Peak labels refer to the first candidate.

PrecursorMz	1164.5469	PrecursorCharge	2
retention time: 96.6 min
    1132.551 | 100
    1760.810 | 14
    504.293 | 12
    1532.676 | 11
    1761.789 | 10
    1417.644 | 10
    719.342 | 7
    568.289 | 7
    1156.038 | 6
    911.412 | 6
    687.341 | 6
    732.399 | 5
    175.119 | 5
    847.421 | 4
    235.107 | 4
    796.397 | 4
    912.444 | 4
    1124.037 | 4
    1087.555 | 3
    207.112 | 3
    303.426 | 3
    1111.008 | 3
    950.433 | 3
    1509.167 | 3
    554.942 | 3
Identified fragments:
y1	175.12
y4	568.29
y6	796.40
y7	911.41
y12 2+	719.34
y16 2+	950.43
b14	1417.64
b15	1532.68
b17	1760.81
y4-CH4SO	504.29
y6-CH4SO	732.40
y7-CH4SO	847.42
b7-H2O	687.34
prec-CH4SO 2+	1132.55
prec-NH3 2+	1156.04
Rank 1: GVASNYLADRTPGDDIDM[+15.9949]FVR
Estimated probability: 0.90
Mods: oxidation on M18 | Chemical formula: C99H154N28O35S | Calculated mass: 2327.0852 Da | Explained intensity: 83% | Bond coverage: 6 of 20 | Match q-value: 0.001 | Protein: Bifunctional cytochrome P450/NADPH--P450 reductase (BATR1942_01195, A0ABN3Z921) | Residues: 875-895 | Residues the ladder does not order: G1-N5, Y6-D9, R10-D14, I16-D17, M18-V20

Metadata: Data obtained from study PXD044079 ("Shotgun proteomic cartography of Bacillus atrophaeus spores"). Organism(s): Bacillus atrophaeus ATCC 9372. The protease here was trypsin. Measured on Q Exactive HF.